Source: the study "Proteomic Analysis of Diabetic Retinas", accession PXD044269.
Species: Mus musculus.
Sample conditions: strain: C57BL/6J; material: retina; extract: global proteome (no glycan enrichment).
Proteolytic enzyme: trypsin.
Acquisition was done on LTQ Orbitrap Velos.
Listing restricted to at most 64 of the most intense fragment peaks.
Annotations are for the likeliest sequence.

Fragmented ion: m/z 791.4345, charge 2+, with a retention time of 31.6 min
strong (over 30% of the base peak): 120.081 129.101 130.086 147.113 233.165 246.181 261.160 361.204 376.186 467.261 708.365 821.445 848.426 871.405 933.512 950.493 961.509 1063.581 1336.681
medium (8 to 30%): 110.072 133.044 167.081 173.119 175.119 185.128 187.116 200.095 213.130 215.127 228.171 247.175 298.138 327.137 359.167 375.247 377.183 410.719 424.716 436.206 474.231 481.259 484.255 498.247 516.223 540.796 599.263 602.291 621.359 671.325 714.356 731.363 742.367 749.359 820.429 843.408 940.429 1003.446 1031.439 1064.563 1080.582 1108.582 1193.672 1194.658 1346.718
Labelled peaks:
y1 +K 147.113
y2 +V 246.181
y3 +D 361.204
y5 +FL 621.359
b3 +SDR 359.167
b5 +DK 602.291
b6 +F 749.359
b7 +V 848.426
b7++ 424.716
b8 +I 961.509
b8++ 481.259
b9 +F 1108.582
b11 +LD 1336.681
y1-H2O 129.101
y1-NH3 130.086
y2-H2O 228.171
a7 820.429
a8 933.512
a9 1080.582
internal-FLD 376.186
F immonium 120.081
Match: SDRDKFVIFLDVK
Probability: 99%
Alternatives: n/a
Mods: none
Calculated monoisotopic mass: 1580.8562 Da
Intensity explained: 46%
Bonds covered: 9 of 12
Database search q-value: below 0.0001
Protein match: Alpha-crystallin A chain (Cryaa, P24622)
Location: 89-101
Measured neutral mass: 1580.854 Da
Residues whose order the peaks leave open: S1-R3, D4-K5